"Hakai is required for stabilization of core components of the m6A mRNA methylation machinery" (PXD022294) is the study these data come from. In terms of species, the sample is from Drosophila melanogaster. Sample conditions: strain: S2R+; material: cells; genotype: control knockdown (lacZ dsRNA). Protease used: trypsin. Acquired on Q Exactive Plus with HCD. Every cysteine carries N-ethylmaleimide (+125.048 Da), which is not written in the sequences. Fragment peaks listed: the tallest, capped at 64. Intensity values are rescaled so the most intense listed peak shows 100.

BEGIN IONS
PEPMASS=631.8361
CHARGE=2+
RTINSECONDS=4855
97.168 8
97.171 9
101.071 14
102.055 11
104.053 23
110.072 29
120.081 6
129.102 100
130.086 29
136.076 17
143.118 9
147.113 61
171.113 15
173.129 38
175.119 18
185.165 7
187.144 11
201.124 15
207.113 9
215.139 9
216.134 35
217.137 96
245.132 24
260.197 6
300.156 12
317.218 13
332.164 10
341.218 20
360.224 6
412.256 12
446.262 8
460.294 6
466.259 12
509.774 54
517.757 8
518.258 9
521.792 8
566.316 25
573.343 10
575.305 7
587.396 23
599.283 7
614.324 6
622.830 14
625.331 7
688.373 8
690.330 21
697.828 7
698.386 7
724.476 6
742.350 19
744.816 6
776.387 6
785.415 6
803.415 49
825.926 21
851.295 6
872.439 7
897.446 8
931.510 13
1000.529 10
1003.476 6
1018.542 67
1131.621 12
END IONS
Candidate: MLSKLDEEGIK, probability 0.99
Modified residues: none; Elemental formula: C54H95N13O19S; Matched intensity: 70%; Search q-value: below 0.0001; Organism: Drosophila melanogaster; Measured neutral mass: 1261.658 Da
Marked peaks:
147.11 y1 +K
260.20 y2 +I
317.22 y3 +G
446.26 y4 +E
575.31 y5 +E
690.33 y6 +D
803.42 y7 +L
931.51 y8 +K
466.26 y8++
1018.54 y9 +S
509.77 y9++
1131.62 y10 +L
566.32 y10++
245.13 b2 +ML
332.16 b3 +S
573.34 b5 +KL
688.37 b6 +D
1003.48 b9 +EEG
129.10 y1-H2O
130.09 y1-NH3
1000.53 y9-H2O
217.14 a2
622.83 precursor-H2O++
143.12 internal GI-CO
171.11 internal GI
173.13 internal LS-CO
201.12 internal LS
216.13 internal SK
300.16 internal EGI
102.06 E immonium
104.05 M immonium